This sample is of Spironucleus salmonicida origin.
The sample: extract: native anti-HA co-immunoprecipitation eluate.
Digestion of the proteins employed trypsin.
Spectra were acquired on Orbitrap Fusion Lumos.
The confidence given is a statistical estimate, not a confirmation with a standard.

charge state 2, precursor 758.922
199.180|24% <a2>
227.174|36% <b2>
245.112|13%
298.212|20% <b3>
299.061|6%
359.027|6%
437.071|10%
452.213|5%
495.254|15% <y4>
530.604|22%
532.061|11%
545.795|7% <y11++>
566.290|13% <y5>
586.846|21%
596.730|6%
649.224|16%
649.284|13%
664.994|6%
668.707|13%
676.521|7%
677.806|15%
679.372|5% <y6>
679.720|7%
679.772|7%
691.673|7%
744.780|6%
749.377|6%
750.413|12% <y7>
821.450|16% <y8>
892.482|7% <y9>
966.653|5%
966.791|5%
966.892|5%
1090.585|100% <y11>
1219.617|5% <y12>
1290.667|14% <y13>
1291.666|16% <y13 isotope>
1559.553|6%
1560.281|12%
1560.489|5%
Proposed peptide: LLAEPTAAALAYNAK [0.99]
Modified residues: none
Elemental formula: C69H113N17O21
Calculated monoisotopic mass: 1515.8297 Da
Backbone bonds with an ion: 9 of 14
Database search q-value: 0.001
Protein match: Chaperone protein DnaK (SS50377_17850, K7R1G9)
Observed mass: 1515.829 Da